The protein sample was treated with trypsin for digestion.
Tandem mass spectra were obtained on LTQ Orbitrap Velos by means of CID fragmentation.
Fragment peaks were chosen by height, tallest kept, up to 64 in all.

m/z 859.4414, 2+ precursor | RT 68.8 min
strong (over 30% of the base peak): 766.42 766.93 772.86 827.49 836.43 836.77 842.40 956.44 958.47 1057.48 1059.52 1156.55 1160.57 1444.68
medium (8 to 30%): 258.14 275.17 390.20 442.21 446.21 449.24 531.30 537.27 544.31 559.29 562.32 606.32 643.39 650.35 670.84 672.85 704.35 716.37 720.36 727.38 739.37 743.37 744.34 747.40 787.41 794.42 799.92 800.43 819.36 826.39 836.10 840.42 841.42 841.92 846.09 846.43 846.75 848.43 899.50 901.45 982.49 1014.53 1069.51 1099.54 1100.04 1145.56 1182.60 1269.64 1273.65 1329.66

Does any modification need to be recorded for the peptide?
Yes, it is modified: deamidation on N9.

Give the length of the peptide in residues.
Length: 15 residues.

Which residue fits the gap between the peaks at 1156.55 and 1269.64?
The two peaks differ by 113.09; this matches leucine or isoleucine (L/I), residue mass 113.08.

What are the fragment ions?
449.24 [b4], 544.31 [b5-H2O], 562.32 [b5], 643.39 [b6-H2O], 670.84 [y12++], 704.35 [y6], 727.38 [y13++], 899.50 [b8], 956.44 [y8], 1014.53 [b9], 1057.48 [y9], 1145.56 [b10], 1156.55 [y10], 1269.64 [y11]

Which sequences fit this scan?
YTIAIVTHN(deam)MQQAAR (secure)

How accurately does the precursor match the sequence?
A theoretical m/z of 859.4381 puts the error at +3.8 ppm.

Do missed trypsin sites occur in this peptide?
None were missed.